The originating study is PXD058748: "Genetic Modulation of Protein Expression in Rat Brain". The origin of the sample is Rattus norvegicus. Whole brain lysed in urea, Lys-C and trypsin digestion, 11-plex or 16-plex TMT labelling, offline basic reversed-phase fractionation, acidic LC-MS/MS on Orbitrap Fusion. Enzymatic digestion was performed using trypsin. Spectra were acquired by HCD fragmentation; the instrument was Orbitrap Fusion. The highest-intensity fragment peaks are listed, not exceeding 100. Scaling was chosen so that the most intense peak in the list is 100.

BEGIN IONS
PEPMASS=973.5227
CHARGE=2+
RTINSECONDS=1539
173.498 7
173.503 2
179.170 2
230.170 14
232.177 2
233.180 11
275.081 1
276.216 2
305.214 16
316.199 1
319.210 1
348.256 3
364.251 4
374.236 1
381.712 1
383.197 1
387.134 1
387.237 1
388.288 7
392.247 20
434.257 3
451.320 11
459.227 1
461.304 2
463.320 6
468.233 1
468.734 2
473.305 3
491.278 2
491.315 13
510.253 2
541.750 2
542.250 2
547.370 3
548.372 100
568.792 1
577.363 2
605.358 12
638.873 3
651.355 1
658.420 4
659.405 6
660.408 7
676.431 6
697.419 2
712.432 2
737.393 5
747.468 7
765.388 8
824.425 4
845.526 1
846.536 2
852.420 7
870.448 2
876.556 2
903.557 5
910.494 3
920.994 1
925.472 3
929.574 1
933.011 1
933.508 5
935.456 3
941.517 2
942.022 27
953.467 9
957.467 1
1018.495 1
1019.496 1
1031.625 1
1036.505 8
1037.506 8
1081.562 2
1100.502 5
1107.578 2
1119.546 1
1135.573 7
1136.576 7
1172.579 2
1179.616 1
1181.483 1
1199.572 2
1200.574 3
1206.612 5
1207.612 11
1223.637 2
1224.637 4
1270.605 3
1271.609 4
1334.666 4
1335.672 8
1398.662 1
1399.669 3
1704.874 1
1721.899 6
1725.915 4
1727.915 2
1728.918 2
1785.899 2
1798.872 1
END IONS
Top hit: (tmtpro)-SVNC(cam)STM(ox)VAQPK(tmtpro) (prob. 99%)
Monoisotopic mass: 1945.0258 Da | Explained intensity: 59% | Protein: Septin (Septin7, A2VCW8) | Residues: 14-25 | Protein's organism: Rattus norvegicus | Measured neutral mass: 1945.031 Da
Assignments:
- 275.081: int NC(cam)
- 305.214: cleaved tag
- 364.251: a1
- 392.247: b1
- 451.320: y1
- 463.320: a2
- 473.305: b2-H2O
- 491.315: b2
- 548.372: y2
- 577.363: a3
- 605.358: b3
- 658.420: y3-H2O
- 659.405: y3-NH3
- 676.431: y3
- 737.393: a4
- 747.468: y4
- 765.388: b4
- 824.425: a5
- 846.536: y5
- 852.420: b5
- 925.472: a6
- 929.574: y6-CH4SO
- 935.456: b6-H2O
- 941.517: precursor-CH4SO 2+
- 953.467: b6
- 1036.505: b7-CH4SO
- 1037.506: b7-CH4SO isotope
- 1100.502: b7
- 1135.573: b8-CH4SO
- 1136.576: b8-CH4SO isotope
- 1199.572: b8
- 1206.612: b9-CH4SO
- 1270.605: b9
- 1271.609: b9 isotope
- 1334.666: b10-CH4SO
- 1398.662: b10